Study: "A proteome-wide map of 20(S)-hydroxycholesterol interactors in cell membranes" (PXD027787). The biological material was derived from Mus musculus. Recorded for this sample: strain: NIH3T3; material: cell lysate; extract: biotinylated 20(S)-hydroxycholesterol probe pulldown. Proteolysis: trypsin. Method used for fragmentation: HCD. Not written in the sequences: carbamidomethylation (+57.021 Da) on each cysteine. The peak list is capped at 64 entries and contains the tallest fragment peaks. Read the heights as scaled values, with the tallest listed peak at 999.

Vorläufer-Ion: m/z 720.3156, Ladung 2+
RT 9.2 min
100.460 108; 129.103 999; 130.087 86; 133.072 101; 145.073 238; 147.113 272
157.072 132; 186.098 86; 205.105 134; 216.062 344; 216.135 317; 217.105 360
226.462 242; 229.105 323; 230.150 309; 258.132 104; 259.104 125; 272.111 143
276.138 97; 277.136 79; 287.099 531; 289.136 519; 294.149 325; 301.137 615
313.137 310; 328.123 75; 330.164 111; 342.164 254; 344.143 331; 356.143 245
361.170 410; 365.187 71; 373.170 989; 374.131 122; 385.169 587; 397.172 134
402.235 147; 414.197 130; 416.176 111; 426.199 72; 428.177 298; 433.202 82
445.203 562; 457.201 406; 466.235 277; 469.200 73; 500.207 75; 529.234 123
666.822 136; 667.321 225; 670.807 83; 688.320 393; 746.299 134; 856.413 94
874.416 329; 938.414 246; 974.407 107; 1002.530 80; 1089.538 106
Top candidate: (carb)-GDASKEDIDTAM(ox)K (prob. 0.85)
Bond coverage: 9 of 12; Source protein: Hydroxyacyl-coenzyme A dehydrogenase, mitochondrial (Hadh, Q61425); Location: 237-249; Observed mass: 1438.617 Da; Stretches of unproven order: G1-D2, E6-D7, I8-D9
Peaks accounted for: 129.103 = y1-H2O | 130.087 = y1-NH3 | 147.113 = y1 | 216.062 = b2 | 230.150 = y2-CH4SO | 259.104 = a3 | 276.138 = y2-H2O | 287.099 = b3 | 294.149 = y2 | 365.187 = y3 | 374.131 = b4 | 402.235 = y4-CH4SO | 466.235 = y4 | 688.320 = prec-CH4SO²⁺ | 746.299 = b7 | 874.416 = y8-CH4SO | 938.414 = y8 | 974.407 = b9